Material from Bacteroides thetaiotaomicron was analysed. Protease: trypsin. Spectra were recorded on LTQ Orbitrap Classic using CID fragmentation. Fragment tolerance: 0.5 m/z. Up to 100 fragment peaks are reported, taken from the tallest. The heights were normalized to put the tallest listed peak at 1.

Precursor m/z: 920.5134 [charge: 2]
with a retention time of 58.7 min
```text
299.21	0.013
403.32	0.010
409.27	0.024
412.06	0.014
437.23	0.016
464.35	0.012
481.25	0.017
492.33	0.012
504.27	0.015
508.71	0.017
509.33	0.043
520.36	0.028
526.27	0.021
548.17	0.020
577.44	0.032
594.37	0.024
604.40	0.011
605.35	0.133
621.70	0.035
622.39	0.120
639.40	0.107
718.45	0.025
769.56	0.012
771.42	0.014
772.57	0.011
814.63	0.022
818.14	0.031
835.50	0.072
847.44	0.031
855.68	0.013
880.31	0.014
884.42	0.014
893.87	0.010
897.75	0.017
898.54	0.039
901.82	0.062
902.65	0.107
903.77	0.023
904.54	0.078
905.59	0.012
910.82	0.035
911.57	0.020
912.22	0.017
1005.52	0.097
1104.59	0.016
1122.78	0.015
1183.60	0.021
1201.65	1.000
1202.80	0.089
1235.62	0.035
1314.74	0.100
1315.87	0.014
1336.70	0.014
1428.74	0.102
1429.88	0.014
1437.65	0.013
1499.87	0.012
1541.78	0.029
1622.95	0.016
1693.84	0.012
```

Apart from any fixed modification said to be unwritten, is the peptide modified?
No, there is none to report.

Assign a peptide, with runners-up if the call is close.
IGQLNLPVTGEITTGQAK
Estimated probability: 0.99

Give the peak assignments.
y12 = 1201.65, y6 = 605.35, b6-NH3 = 622.39, b6 = 639.40, y14 = 1428.74, y13 = 1314.74, y10 = 1005.52, y12 isotope = 1202.80, y9 = 904.54, b8 = 835.50, b5-NH3 = 509.33, b12 = 1235.62, y8 = 847.44, y15 = 1541.78, b5 = 526.27, y12-H2O = 1183.60, y5 = 504.27, y14 isotope = 1429.88, y13 isotope = 1315.87, b3 = 299.21, y9 isotope = 905.59

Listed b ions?
b3, b5, b6, b8 and b12.